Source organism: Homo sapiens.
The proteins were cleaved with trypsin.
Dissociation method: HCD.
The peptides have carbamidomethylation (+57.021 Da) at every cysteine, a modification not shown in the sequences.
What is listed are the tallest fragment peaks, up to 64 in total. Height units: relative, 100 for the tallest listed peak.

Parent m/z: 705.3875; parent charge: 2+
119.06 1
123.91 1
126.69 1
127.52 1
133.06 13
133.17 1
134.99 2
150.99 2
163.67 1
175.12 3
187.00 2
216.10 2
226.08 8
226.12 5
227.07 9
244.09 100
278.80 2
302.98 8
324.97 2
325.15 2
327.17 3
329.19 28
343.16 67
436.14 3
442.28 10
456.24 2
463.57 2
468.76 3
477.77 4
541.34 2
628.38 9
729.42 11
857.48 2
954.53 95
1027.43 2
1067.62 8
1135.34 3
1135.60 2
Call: DQVLPQTSVLPGR - 99%
Formula: C61H104N18O20 | Precursor mass error: -4.9 ppm | Matched intensity: 88% | Cleavages seen: 10 of 12 | Protein match: Proline-rich protein 30 (PRR30, Q53SZ7) | Protein's organism: Homo sapiens | Neutral mass: 1408.760 Da | Residues whose order the peaks leave open: D1-Q2, P11-G12
Peak assignments: 175.12 y1; 329.19 y3; 442.28 y4; 541.34 y5; 628.38 y6; 729.42 y7; 857.48 y8; 954.53 y9; 477.77 y9++; 1067.62 y10; 244.09 b2; 343.16 b3; 456.24 b4; 468.76 y9-H2O++; 226.08 b2-H2O; 227.07 b2-NH3; 325.15 b3-H2O; 216.10 a2; 226.12 internal-PQ; 327.17 internal-PQT